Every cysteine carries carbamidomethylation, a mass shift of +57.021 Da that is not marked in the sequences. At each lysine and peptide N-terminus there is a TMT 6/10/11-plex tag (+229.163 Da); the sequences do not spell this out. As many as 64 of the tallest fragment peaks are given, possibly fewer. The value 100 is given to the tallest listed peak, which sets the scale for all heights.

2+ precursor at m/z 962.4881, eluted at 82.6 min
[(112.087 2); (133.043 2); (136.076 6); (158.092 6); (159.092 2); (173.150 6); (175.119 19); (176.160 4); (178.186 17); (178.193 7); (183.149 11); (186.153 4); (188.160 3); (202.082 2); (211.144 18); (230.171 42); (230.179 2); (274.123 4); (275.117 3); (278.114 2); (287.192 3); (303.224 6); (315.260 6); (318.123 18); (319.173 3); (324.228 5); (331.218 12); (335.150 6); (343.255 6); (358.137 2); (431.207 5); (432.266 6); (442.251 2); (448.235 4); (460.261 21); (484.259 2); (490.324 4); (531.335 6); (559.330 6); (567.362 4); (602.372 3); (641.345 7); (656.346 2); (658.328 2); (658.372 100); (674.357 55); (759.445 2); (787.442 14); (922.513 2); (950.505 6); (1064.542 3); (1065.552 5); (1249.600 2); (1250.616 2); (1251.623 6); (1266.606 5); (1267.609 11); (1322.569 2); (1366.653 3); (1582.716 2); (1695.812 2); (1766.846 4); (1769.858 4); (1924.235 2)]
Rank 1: TEVDIYNSDPLICR (near certain)
Modifications: only the fixed ones
Formula: C80[13C]4H135N20[15N]O28S
Intensity explained: 77%
From protein: Monoglyceride lipase (MGLL, Q99685)
Residues: 189-202
Taxon: Homo sapiens
Fragment matches:
175.119: y(1)
335.150: y(2)
448.235: y(3)
658.372: y(5)
1250.616: y(10)
331.218: b(1)
460.261: b(2)
559.330: b(3)
674.357: b(4)
787.442: b(5)
950.505: b(6)
1064.542: b(7)
1266.606: b(9)
158.092: y(1)-NH3
318.123: y(2)-NH3
431.207: y(3)-NH3
641.345: y(5)-NH3
442.251: b(2)-H2O
656.346: b(4)-H2O
303.224: a(1)
432.266: a(2)
531.335: a(3)
759.445: a(5)
922.513: a(6)
183.149: internal PL-CO
202.082: internal NS
211.144: internal PL
274.123: internal IC
278.114: internal YN
324.228: internal PLI
484.259: internal PLIC
112.087: R-NH3 immonium
133.043: C(cam) immonium
136.076: Y immonium
230.171: intact tag

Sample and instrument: In terms of species, the sample is from Homo sapiens. Proteolytic enzyme: trypsin. Which instrument and fragmentation? Q Exactive and HCD.